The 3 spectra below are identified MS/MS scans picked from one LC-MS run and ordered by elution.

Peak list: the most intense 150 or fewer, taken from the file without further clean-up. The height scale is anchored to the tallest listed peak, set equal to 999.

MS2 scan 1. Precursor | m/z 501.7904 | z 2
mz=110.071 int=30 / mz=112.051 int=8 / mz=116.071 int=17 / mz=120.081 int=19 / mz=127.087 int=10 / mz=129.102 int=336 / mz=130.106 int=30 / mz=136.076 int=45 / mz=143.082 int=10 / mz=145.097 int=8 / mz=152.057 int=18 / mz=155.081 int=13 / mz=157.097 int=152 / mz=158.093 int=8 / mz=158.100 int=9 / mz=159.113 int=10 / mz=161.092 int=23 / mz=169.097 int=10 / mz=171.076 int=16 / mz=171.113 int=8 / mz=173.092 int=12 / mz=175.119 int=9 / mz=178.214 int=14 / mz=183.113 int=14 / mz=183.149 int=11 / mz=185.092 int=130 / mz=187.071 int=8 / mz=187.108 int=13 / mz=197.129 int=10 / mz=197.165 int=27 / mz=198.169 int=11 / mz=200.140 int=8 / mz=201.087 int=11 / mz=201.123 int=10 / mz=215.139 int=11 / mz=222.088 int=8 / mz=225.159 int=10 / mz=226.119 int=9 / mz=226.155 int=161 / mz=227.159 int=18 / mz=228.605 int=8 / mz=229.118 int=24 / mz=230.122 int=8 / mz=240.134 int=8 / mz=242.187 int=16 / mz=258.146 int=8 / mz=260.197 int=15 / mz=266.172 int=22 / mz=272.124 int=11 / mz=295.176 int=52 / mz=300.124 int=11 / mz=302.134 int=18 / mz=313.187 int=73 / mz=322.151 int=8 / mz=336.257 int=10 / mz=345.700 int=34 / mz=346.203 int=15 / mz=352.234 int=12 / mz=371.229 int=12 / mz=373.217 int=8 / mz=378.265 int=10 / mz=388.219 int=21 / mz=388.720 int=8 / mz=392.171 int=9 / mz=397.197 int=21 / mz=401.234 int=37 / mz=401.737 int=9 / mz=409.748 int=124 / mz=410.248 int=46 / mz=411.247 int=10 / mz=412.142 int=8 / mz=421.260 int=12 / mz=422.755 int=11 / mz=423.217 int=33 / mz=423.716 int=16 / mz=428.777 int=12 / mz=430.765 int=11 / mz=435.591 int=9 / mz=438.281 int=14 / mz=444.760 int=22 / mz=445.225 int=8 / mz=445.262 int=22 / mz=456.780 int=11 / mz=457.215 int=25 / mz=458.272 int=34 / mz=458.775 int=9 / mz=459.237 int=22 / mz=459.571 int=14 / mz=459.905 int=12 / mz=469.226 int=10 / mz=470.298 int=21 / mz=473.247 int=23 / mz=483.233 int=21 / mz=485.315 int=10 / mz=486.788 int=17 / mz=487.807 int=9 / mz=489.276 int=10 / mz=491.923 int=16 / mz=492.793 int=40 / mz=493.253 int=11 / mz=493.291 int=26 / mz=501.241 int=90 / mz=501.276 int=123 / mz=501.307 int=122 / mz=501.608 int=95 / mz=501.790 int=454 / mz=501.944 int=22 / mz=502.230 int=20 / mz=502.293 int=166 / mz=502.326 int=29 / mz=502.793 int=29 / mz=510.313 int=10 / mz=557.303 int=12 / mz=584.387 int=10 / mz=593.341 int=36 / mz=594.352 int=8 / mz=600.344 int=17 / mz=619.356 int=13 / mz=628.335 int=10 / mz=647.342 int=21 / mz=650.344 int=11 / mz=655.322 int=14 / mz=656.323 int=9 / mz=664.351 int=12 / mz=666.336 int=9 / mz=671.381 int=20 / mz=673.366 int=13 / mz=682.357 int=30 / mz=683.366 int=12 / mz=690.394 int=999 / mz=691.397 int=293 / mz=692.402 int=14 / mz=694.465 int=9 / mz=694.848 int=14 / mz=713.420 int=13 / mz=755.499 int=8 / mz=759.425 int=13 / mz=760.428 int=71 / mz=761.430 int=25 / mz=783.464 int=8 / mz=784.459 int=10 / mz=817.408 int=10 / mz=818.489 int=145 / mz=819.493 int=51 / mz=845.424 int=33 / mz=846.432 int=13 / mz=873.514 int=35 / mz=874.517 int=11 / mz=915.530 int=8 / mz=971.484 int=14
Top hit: SPKPALRYA, 90%
Calculated monoisotopic mass: 1001.5658 Da
Precursor mass error: +0.4 ppm
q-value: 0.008
From protein: Coatomer subunit gamma-2 (COPG2, Q9UBF2)
Protein positions: 298-306
Peak assignments:
  136.076 imm(Y)
  157.097 a2
  158.100 a2 13C
  169.097 int PA
  185.092 b2
  226.155 int PK
  227.159 int PK 13C
  295.176 b3-H2O
  313.187 b3
  345.700 y6^2
  346.203 y6^2 13C
  401.234 y7-NH3^2
  401.737 y7-NH3^2 13C
  409.748 y7^2
  410.248 y7^2 13C
  438.281 int PALR
  458.272 y8^2
  458.775 y8^2 13C
  501.790 parent^2
  502.293 parent^2 13C
  502.793 parent^2 13C2
  593.341 y5
  673.366 y6-NH3
  690.394 y6
  691.397 y6 13C
  692.402 y6 13C2
  818.489 y7
  819.493 y7 13C

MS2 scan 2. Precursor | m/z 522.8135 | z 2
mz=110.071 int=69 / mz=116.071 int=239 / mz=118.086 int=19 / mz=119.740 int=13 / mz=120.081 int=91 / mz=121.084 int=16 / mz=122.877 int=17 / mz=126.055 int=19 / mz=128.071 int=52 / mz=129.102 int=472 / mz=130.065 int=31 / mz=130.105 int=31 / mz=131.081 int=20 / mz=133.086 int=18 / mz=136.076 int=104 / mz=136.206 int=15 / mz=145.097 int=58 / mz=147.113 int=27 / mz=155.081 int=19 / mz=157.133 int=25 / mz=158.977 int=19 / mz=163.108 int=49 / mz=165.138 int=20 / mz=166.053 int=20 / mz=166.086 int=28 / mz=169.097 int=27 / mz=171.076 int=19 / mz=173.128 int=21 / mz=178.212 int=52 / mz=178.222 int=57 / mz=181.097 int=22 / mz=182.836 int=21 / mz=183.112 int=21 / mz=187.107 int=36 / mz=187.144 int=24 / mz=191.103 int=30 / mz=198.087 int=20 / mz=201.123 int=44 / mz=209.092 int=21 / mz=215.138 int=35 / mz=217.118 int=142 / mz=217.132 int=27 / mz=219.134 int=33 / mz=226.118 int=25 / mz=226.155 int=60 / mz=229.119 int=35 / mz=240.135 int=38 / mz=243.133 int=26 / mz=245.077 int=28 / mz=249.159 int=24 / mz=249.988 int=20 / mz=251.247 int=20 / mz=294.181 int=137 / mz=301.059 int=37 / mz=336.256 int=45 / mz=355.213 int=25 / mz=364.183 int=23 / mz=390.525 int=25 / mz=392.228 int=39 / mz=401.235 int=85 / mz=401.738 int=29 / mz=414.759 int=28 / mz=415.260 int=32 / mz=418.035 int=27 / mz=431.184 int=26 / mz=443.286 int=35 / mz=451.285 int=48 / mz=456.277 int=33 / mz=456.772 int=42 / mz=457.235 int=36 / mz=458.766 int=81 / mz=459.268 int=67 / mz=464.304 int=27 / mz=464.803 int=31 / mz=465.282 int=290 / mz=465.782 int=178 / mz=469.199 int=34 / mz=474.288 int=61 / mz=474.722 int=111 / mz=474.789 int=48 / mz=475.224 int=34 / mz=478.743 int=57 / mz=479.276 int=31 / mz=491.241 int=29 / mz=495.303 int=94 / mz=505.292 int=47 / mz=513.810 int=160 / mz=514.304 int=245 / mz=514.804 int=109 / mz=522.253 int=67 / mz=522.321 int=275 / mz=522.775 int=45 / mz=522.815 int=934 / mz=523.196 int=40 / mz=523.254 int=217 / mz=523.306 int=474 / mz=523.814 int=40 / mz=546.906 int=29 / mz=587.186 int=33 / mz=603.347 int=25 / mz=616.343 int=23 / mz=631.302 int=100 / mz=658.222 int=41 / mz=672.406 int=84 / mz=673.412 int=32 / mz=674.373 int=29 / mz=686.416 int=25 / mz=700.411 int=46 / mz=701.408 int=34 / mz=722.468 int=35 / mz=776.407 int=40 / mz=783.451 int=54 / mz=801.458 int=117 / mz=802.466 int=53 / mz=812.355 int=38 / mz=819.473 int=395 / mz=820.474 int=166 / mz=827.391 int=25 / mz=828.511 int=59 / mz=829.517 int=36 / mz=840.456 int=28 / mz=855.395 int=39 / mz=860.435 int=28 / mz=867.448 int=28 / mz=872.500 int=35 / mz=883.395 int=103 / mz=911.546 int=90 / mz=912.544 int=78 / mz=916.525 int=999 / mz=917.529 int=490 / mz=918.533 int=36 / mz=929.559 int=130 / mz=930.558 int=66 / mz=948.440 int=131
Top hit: KPFSRVLTP, 90%
Calculated monoisotopic mass: 1043.6128 Da
Precursor mass error: -0.3 ppm
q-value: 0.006
From protein: Transmembrane domain-containing protein TMIGD3 (TMIGD3, P0DMS9)
Protein positions: 249-257
Peak assignments:
  116.071 y1
  120.081 imm(F)
  121.084 imm(F) 13C
  187.144 int LT-CO
  215.138 int LT
  217.118 y2
  226.155 b2
  355.213 b3-H2O
  401.235 y7-H2O^2
  401.738 y7-H2O^2 13C
  414.759 b7^2
  456.277 b8-H2O^2
  456.772 b8-NH3^2
  458.766 y8^2
  459.268 y8^2 13C
  465.282 b8^2
  465.782 b8^2 13C
  513.810 parent-H2O^2
  514.304 parent-NH3^2
  514.804 parent-NH3^2 13C
  522.815 parent^2
  672.406 y6
  673.412 y6 13C
  700.411 int PFSRVL
  701.408 int PFSRVL 13C
  801.458 y7-H2O
  802.466 y7-H2O 13C
  819.473 y7
  820.474 y7 13C
  828.511 b7
  829.517 b7 13C
  911.546 b8-H2O
  912.544 b8-H2O 13C
  916.525 y8
  917.529 y8 13C
  918.533 y8 13C2
  929.559 b8
  930.558 b8 13C

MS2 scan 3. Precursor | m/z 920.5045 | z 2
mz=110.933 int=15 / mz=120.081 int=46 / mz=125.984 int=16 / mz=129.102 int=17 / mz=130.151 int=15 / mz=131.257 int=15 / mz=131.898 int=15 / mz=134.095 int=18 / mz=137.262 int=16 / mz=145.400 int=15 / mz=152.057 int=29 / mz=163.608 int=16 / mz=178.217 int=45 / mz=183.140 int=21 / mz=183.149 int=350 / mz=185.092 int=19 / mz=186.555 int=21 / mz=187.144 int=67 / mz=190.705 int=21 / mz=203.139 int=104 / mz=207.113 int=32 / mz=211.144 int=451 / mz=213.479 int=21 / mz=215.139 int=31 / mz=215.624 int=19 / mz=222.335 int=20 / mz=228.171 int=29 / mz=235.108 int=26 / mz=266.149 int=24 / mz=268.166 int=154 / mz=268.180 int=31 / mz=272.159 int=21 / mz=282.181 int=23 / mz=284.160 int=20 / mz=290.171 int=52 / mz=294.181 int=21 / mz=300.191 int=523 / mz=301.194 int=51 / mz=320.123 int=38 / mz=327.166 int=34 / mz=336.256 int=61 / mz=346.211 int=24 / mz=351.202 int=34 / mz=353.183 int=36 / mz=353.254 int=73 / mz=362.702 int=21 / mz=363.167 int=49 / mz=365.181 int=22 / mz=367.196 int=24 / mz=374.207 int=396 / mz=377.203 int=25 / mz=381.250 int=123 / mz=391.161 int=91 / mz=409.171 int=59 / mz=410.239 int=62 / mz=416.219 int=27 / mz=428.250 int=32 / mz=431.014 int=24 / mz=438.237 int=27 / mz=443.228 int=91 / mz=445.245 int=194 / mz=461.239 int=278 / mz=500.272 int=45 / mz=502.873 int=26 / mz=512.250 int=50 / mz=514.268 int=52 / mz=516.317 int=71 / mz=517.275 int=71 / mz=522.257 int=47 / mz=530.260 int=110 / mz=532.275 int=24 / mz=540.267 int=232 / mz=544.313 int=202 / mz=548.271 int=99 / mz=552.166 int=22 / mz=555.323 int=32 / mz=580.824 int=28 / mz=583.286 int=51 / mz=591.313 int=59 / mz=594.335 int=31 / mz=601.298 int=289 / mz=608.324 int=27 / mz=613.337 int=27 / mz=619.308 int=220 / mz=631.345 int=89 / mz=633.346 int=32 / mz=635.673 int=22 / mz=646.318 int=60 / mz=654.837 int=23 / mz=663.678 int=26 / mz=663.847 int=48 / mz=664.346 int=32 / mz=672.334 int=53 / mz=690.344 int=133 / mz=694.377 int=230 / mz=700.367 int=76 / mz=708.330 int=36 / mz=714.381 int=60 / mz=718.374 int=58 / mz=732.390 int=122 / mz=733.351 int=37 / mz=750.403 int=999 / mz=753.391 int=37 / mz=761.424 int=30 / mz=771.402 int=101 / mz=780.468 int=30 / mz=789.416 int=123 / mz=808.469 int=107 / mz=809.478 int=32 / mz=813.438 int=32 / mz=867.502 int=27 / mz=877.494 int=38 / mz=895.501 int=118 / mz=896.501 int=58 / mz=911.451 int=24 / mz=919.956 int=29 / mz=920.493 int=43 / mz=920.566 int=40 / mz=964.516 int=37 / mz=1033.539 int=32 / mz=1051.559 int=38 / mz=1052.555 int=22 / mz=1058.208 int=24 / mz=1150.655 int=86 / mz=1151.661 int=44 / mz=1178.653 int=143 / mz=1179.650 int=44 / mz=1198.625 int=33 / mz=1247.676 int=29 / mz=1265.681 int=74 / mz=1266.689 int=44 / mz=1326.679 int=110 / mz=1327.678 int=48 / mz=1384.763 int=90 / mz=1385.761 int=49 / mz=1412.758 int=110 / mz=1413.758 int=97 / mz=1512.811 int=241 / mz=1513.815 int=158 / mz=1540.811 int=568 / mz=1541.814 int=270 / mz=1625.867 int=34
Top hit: LTPSRGPVSPSVSFQPLA, 99%
Calculated monoisotopic mass: 1838.9890 Da
Precursor mass error: +2.9 ppm
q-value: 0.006
From protein: Mitochondrial antiviral-signaling protein (MAVS, Q7Z434)
Protein positions: 214-231
Peak assignments:
  120.081 imm(F)
  187.144 a2
  203.139 y2
  215.139 b2
  266.149 int PVS-H2O
  282.181 y3-H2O
  284.160 int PVS
  294.181 b3-H2O
  300.191 y3
  301.194 y3 13C
  363.167 int SFQ
  410.239 y4-H2O
  428.250 y4
  555.323 b5
  580.824 b12-H2O^2
  594.335 b6-H2O
  633.346 b13^2
  646.318 int PSVSFQ
  761.424 y7
  780.468 a8
  808.469 b8
  809.478 b8 13C
  813.438 y16^2
  867.502 a9
  877.494 b9-H2O
  895.501 b9
  896.501 b9 13C
  1150.655 a12
  1151.661 a12 13C
  1178.653 b12
  1179.650 b12 13C
  1247.676 b13-H2O
  1265.681 b13
  1266.689 b13 13C
  1384.763 a14
  1385.761 a14 13C
  1412.758 b14
  1413.758 b14 13C
  1512.811 a15
  1513.815 a15 13C
  1540.811 b15
  1541.814 b15 13C
  1625.867 y16
Probable second peptide in the scan: AVPIYSSAL, charge 1, m/z 920.51; its peaks: b3 268.166, y3 290.171, y4 377.203, b4 381.250, y5 540.267, b5 544.313, b6 631.345, b7 718.374, y7 750.403, b8 789.416

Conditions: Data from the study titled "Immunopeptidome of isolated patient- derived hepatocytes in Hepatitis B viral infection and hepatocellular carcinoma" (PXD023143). Organism: Homo sapiens. The sample: extract: HLA-I bound peptides (immunoprecipitation). Sample preparation did not include digestion with a protease. Fragment spectra were generated by HCD and measured on Orbitrap Fusion Lumos.